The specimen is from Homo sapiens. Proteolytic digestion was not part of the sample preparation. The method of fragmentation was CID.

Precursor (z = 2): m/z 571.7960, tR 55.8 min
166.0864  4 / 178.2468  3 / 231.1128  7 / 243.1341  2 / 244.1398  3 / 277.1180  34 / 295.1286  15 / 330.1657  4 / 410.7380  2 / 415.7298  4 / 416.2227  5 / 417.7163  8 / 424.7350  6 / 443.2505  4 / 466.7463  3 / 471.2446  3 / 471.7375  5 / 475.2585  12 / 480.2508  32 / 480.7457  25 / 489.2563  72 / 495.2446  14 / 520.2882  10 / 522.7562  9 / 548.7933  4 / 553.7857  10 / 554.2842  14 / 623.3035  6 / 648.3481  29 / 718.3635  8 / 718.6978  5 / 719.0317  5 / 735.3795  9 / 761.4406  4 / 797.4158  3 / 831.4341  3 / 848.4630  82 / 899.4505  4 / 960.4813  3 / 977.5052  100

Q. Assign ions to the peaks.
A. y1 +F (166.0864) | y2 +E (295.1286) | y4 +SL (495.2446) | y5 +Q (623.3035) | y7 +LY (899.4505) | b2 +SR (244.1398) | b4 +LY (520.2882) | b5 +Q (648.3481) | b6 +S (735.3795) | b7 +L (848.4630) | b7 2+ (424.7350) | b8 +E (977.5052) | b8 2+ (489.2563) | y2-H2O (277.1180) | b7-NH3 (831.4341) | b7-H2O 2+ (415.7298) | b7-NH3 2+ (416.2227) | b8-NH3 (960.4813) | b8-H2O 2+ (480.2508) | b8-NH3 2+ (480.7457) | LE internal (243.1341) | SLE internal (330.1657)

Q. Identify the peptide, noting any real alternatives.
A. SRLYQSLEF [0.99]

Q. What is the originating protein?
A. Protein unc-13 homolog D (UNC13D, Q70J99), residues 358 to 366.